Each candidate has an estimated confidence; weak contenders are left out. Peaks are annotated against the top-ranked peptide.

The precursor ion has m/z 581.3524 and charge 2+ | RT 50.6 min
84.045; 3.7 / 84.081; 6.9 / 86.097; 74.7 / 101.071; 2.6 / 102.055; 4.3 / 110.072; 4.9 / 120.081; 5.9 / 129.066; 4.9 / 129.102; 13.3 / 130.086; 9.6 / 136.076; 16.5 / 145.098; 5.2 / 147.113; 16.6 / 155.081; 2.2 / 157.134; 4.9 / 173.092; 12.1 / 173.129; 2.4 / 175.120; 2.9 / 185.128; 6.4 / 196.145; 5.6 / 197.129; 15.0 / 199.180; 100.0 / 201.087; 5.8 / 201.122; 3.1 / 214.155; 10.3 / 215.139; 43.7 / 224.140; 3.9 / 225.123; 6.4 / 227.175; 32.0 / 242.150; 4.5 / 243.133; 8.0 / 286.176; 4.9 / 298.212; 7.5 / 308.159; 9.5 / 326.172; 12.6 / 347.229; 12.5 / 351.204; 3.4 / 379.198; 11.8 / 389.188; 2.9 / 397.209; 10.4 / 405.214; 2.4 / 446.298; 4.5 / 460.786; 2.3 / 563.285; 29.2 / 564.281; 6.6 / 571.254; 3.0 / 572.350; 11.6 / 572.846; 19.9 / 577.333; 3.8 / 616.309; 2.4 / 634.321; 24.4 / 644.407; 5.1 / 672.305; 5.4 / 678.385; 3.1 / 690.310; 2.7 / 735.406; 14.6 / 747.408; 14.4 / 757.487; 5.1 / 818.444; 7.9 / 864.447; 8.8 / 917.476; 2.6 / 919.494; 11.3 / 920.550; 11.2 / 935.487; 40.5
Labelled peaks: 86.10 is imm L/I; 572.85 is parent-NH3++; 147.11 is y1; 136.08 is imm Y; 129.10 is y1-H2O; 572.35 is parent-H2O++; 920.55 is y7; 214.16 is a2; 130.09 is y1-NH3; 84.08 is imm K-NH3; 225.12 is b2-NH3; 757.49 is y6; 644.41 is y5; 242.15 is b2; 102.06 is imm E; 224.14 is b2-H2O; 84.05 is imm E-H2O; 101.07 is a1; 405.21 is b3; 460.79 is y7++
Suggested sequence: QLYLERVLK - 99%
Modifications: none
Chemical formula: C54H92N14O14
Share of listed intensity explained: 31%
Bonds covered: 4 of 8
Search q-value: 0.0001
Observed mass: 1160.690 Da
Residues the ladder does not order: Q1-L2, E5-L8
Probable second peptide in the scan: LIAEGTMVTVK (2+, m/z 581.33): 227.18 is b2; 298.21 is b3; 347.23 is y3; 446.30 is y4; 678.39 is y6; 735.41 is y7; 864.45 is y8; 935.49 is y9

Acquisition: Organism(s): Mus musculus. Sample conditions: strain: NRAS-mutated mouse melanoma cells; material: cultured melanoma cells; medium: HAM F-12 with 10% fetal bovine serum; extract: anti-ARAF immunoprecipitation, on-bead tryptic digest. The protease here was trypsin. Which instrument and fragmentation? Q Exactive HF-X and HCD.